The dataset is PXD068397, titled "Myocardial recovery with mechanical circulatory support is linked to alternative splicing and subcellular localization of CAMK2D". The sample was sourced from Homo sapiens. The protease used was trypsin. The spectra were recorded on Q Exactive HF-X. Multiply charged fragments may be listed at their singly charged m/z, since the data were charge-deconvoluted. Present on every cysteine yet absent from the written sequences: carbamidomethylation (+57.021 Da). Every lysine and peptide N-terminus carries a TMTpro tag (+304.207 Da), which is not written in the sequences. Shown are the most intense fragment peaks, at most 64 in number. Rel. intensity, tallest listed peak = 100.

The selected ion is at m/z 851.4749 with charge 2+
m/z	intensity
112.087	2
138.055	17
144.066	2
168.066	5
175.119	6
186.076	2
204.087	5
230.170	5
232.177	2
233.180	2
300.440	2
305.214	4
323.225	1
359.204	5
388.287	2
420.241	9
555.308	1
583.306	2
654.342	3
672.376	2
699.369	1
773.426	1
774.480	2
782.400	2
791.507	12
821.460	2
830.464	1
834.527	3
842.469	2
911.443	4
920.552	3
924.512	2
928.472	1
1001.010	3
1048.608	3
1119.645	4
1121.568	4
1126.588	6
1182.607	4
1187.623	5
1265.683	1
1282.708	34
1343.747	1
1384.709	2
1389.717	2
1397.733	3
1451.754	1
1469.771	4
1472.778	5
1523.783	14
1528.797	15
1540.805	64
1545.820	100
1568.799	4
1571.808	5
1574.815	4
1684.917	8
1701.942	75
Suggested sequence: DYAQEKPSR, probability 0.99
Chemical formula: C62[13C]14H122N16[15N]4O23
Precursor error: +0.6 ppm
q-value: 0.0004
Protein: Ryanodine receptor 2 (RYR2, Q92736)
Organism: Homo sapiens
Residues the ladder does not order: P7-S8
Assignments: 112.087: Imm-R-NH3; 175.119: y1; 305.214: cleaved tag; 359.204: y3; 420.241: b1; 555.308: a2; 583.306: b2; 654.342: b3; 672.376: b6²⁺; 774.480: y4-NH3; 782.400: b4; 791.507: y4; 842.469: precursor-H2O²⁺; 911.443: b5; 920.552: y5; 1048.608: y6; 1119.645: y7; 1265.683: y8-NH3; 1282.708: y8; 1343.747: b6; 1701.942: precursor